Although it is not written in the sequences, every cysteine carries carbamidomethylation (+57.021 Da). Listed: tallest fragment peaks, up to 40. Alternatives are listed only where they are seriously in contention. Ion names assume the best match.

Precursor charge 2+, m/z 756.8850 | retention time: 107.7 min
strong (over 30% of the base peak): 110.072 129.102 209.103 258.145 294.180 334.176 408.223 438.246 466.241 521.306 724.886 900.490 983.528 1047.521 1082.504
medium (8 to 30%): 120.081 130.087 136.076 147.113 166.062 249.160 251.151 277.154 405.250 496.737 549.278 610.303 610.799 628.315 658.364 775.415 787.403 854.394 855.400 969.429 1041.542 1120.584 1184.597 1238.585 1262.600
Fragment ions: 110.072 -> immonium H | 120.081 -> immonium F | 129.102 -> y1-H2O | 130.087 -> y1-NH3 | 147.113 -> y1 | 209.103 -> internal AH | 251.151 -> internal HL | 258.145 -> b3 | 277.154 -> y2-NH3 | 294.180 -> y2 | 408.223 -> y3 | 438.246 -> a5 | 466.241 -> b5 | 496.737 -> b9^2+ | 521.306 -> y4 | 549.278 -> b6-CH4SO | 610.303 -> b11^2+ | 628.315 -> y10^2+ | 658.364 -> y5 | 724.886 -> precursor-CH4SO^2+ | 787.403 -> y6 | 855.400 -> b8 | 900.490 -> y7 | 983.528 -> y8-CH4SO | 1041.542 -> b10-CH4SO | 1047.521 -> y8 | 1120.584 -> y9-CH4SO | 1184.597 -> y9 | 1238.585 -> y10-NH3
First choice: SGIAHM(+15.99)LEHLNFK
Confidence: 99%
Not ruled out: none
PTMs: oxidation on M6 | Chemical formula: C67H105N19O19S | Theoretical neutral mass: 1511.7555 Da | Precursor error: -0.0 ppm | Protein: Zinc protease PqqE (pqqE, O25656) | Species: Helicobacter pylori | Precursor neutral mass: 1511.755 Da | Order not shown by the fragments: S1-I3

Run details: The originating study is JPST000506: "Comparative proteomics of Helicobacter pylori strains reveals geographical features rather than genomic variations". Recorded for this sample: organism: Helicobacter pylori. The digest was prepared with trypsin.